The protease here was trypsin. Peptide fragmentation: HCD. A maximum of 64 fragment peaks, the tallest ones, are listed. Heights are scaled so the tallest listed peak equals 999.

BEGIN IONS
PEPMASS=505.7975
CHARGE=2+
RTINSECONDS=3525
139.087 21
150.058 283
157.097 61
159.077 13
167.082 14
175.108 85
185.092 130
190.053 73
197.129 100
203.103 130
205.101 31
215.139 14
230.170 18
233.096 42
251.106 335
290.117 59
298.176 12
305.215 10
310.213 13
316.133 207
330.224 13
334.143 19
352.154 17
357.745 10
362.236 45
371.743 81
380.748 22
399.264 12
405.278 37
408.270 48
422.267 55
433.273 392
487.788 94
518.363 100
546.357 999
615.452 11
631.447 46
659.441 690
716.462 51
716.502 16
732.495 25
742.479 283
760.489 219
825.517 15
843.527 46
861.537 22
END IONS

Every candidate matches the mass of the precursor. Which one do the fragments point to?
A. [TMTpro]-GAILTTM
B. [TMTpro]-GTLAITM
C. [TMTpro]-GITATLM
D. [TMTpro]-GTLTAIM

A
Per candidate, the matched b and y ions number 9 for A, 5 for B, 3 for C and 3 for D.

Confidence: 99%
Ion assignments: y1 (150.058), y2 (251.106), y3 (352.154), b1 (362.236), b2 (433.273), b3 (546.357), b4 (659.441), b5 (760.489), b6 (861.537), y2-H2O (233.096), y3-H2O (334.143), b5-H2O (742.479), b6-H2O (843.527), a2 (405.278), a3 (518.363), a4 (631.447), a5 (732.495), int TT-CO (175.108), int TT-H2O (185.092), int LT-H2O (197.129), int TT (203.103), int LT (215.139), cleaved tag (305.215)